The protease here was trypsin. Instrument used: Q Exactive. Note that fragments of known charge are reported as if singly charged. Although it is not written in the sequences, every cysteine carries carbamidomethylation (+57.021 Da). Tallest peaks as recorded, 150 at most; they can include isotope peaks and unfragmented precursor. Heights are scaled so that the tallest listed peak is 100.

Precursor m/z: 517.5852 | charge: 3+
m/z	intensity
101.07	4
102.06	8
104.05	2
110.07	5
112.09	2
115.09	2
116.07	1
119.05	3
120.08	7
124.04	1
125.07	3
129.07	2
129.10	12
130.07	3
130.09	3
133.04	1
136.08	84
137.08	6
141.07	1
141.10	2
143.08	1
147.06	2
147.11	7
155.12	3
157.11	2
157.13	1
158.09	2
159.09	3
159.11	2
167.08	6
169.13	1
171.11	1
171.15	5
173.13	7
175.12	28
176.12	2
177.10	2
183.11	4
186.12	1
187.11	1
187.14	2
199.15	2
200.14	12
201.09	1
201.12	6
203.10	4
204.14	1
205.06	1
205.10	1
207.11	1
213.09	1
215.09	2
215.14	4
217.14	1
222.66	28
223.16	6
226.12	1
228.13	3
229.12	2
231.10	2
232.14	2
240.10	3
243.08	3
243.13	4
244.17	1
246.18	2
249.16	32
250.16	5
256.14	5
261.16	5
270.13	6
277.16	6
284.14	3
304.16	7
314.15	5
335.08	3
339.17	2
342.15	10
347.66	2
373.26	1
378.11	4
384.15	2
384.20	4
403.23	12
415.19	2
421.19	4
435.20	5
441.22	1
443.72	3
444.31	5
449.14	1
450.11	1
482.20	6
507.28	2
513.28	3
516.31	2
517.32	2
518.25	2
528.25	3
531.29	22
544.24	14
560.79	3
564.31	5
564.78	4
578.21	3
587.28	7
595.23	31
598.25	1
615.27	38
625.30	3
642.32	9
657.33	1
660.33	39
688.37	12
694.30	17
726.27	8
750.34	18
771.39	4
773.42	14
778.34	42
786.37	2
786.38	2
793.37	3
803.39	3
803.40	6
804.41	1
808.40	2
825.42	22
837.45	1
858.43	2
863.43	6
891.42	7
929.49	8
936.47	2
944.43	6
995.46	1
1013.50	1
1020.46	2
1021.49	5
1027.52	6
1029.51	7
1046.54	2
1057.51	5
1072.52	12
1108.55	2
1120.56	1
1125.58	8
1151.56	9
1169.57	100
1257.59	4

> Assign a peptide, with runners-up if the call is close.
1. REEEAYLEQVER (0.99)

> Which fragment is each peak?
101.07 -> imm(Q), 102.06 -> imm(E), 112.09 -> imm(R-NH3), 136.08 -> imm(Y), 137.08 -> imm(Y) isotope, 157.11 -> y1-H2O, 158.09 -> y1-NH3, 175.12 -> y1, 176.12 -> y1 isotope, 304.16 -> y2, 403.23 -> y3, 415.19 -> b3, 513.28 -> y4-H2O, 531.29 -> y4, 544.24 -> b4, 587.28 -> a5, 598.25 -> b5-NH3, 615.27 -> b5, 642.32 -> y5-H2O, 660.33 -> y5, 750.34 -> a6, 773.42 -> y6, 778.34 -> b6, 863.43 -> a7, 891.42 -> b7, 936.47 -> y7, 1020.46 -> b8

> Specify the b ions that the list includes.
b3, b4, b5, b6, b7 and b8.

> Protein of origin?
PIH1 N-terminal domain-containing protein (Tb10.389.0670, Q388W0), residues 56 to 67.